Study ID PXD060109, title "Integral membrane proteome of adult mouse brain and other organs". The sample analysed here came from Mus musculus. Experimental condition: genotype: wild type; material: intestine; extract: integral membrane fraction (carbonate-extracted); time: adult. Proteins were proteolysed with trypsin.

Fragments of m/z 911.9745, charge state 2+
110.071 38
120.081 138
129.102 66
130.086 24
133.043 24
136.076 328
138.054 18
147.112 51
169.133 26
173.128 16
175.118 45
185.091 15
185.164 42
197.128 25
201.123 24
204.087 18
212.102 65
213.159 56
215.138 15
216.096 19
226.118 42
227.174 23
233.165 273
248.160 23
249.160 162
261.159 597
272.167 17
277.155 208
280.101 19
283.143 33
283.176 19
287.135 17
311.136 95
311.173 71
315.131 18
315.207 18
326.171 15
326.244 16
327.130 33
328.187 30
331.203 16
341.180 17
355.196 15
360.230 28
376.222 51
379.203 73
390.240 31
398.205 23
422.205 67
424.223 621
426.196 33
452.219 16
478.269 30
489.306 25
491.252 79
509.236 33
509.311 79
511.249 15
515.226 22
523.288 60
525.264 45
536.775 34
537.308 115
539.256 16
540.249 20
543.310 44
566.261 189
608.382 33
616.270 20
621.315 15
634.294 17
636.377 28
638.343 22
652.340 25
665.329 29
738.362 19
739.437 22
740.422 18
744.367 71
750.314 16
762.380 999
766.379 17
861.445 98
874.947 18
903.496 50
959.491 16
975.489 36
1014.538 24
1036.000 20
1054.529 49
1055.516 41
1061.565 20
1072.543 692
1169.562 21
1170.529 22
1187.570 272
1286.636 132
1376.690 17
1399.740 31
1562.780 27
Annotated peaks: 147.112 [y1 +K]; 248.160 [y2 +T]; 422.205 [y3 +C(+71.04)]; 509.236 [y4 +S]; 566.261 [y5 +G]; 665.329 [y6 +V]; 762.380 [y7 +P]; 861.445 [y8 +V]; 975.489 [y9 +N]; 1072.543 [y10 +P]; 536.775 [y10^2]; 1187.570 [y11 +D]; 1286.636 [y12 +V]; 1399.740 [y13 +L]; 1562.780 [y14 +Y]; 261.159 [b2 +LF]; 424.223 [b3 +Y]; 537.308 [b4 +L]; 636.377 [b5 +V]; 1061.565 [b9]; 129.102 [y1-H2O]; 130.086 [y1-NH3]; 744.367 [y7-H2O]; 1054.529 [y10-H2O]; 1055.516 [y10-NH3]; 1169.562 [y11-H2O]; 1170.529 [y11-NH3]; 233.165 [a2]; 509.311 [a4]; 608.382 [a5]; 169.133 [int. VP-CO]; 185.164 [int. LV-CO]; 197.128 [int. VP]; 212.102 [int. PN]; 213.159 [int. LV]; 249.160 [int. YL-CO]; 277.155 [int. YL]; 283.143 [int. FY-CO]; 311.136 [int. FY]; 311.173 [int. PNV]; 327.130 [int. DPN]; 328.187 [int. LVD]; 341.180 [int. PVGS]; 376.222 [int. YLV]; 426.196 [int. VDPN]; 491.252 [int. YLVD]; 515.226 [int. PVGSC(+71.04)]; 523.288 [int. FYLV]; 616.270 [int. PVGSC(+71.04)T]; 120.081 [immonium F]; 136.076 [immonium Y]
Match: LFYLVDPNVPVGSC(+71.04)TK (90%)
PTMs: propionamide on C14 | Formula: C84H131N19O24S | Precursor mass error: +0.5 ppm | Intensity explained: 85% | Bonds covered: 14 of 15 | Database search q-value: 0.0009 | Source protein: Suppressor of tumorigenicity 14 protein homolog (St14, P56677) | Residues: 384-399 | Residues whose order the peaks leave open: L1-F2